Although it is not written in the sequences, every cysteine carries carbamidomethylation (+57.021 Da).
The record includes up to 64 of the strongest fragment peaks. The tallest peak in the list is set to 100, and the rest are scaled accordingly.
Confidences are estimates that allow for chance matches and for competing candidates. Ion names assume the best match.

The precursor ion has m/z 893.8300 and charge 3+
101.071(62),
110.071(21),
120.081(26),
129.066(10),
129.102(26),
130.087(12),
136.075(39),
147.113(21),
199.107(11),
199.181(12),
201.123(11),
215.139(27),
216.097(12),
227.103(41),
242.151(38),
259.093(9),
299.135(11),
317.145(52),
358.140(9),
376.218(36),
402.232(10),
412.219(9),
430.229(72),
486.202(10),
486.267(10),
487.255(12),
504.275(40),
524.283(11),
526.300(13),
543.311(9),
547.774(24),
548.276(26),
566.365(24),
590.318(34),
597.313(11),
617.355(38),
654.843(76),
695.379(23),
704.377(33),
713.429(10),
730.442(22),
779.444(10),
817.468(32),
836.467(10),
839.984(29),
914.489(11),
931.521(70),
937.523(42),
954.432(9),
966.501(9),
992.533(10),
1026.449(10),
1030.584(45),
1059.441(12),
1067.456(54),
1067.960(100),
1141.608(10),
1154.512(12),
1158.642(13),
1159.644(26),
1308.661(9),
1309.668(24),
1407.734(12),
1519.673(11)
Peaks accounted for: y1 +K at 147.113, y3 +TQ at 376.218, y4 +Q at 504.275, y5 +I at 617.355, y6 +L at 730.442, y7 +S at 817.468, y8 +N at 931.521, y9 +V at 1030.584, y10 +Q at 1158.642, b2 +LT at 215.139, b9 at 937.523, b11^2 +LE at 590.318, b12 +E at 1308.661, b12^2 at 654.843, b13 +V at 1407.734, b13^2 at 704.377, y1-H2O at 129.102, y1-NH3 at 130.087, y4-H2O at 486.267, y4-NH3 at 487.255, y6-NH3 at 713.429, y8-NH3 at 914.489, y10-NH3 at 1141.608, b13-H2O^2 at 695.379, b18-NH3^2 at 966.501, internal-TP at 199.107, internal-SL at 201.123, internal-LQ at 242.151, internal-EE at 259.093, Q immonium at 101.071, y10+i at 1159.644, b12+i at 1309.668
Suggested sequence: LTPRPTAAELEEVLQVNSLIQTQK isolated at M+1
Estimated probability: 0.90
PTMs: none
Chemical formula: C117H200N32O39
Theoretical neutral mass: 2677.4650 Da
Explained intensity: 54%
Bonds covered: 14 of 23
Precursor neutral mass: 2678.468 Da (M+1 peak)

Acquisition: Sample species: Homo sapiens. The digest was prepared with trypsin. Note that fragmentation was by HCD.